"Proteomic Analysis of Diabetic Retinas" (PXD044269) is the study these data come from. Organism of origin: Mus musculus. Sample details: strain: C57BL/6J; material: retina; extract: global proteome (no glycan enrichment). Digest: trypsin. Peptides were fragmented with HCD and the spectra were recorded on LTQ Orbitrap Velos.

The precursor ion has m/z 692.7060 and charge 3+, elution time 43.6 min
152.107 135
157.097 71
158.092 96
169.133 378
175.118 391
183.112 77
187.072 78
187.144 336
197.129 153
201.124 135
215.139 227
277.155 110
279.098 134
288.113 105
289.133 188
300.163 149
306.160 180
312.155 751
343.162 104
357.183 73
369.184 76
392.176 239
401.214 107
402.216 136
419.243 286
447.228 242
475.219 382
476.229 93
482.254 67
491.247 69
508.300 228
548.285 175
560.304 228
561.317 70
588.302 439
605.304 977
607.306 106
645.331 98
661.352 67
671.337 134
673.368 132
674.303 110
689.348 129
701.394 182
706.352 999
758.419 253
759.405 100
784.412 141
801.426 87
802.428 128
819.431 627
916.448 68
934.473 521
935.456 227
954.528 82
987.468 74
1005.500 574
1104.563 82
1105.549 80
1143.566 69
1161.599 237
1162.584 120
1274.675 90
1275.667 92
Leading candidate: LTPVDYLLGVADLTGELMR, confident, 99%
Formula: C93H154N22O29S
Theoretical neutral mass: 2075.0973 Da
Precursor mass error: -0.5 ppm
Share of listed intensity explained: 72%
Bond coverage: 14 of 18
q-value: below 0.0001
Taxon: Mus musculus
Observed mass: 2075.096 Da
Order not shown by the fragments: L1-T2, P3-Y6
Peak identities: 706.352 (y6), 605.304 (y5), 312.155 (int. PVD), 819.431 (y7), 1005.500 (y9), 934.473 (y8), 588.302 (int. PVDYL), 175.118 (y1), 475.219 (int. PVDY), 187.144 (a2), 419.243 (y3), 1161.599 (y11), 215.139 (b2), 289.133 (y2-NH3), 306.160 (y2), 548.285 (y4), 197.129 (b2-H2O), 784.412 (b7-H2O), 402.216 (y3-NH3), 279.098 (int. DY), 671.337 (b6-H2O), 689.348 (b6), 802.428 (b7), 277.155 (int. YL), 401.214 (y7-H2O^2), 343.162 (int. GVAD), 158.092 (y1-NH3), 1275.667 (y12+i), 1274.675 (y12), 801.426 (y7-H2O), 1104.563 (y10), 954.528 (b9-H2O), 187.072 (int. AD), 157.097 (int. GV), 491.247 (int. VDYL), 1143.566 (y11-H2O), 916.448 (y8-H2O), 661.352 (a6)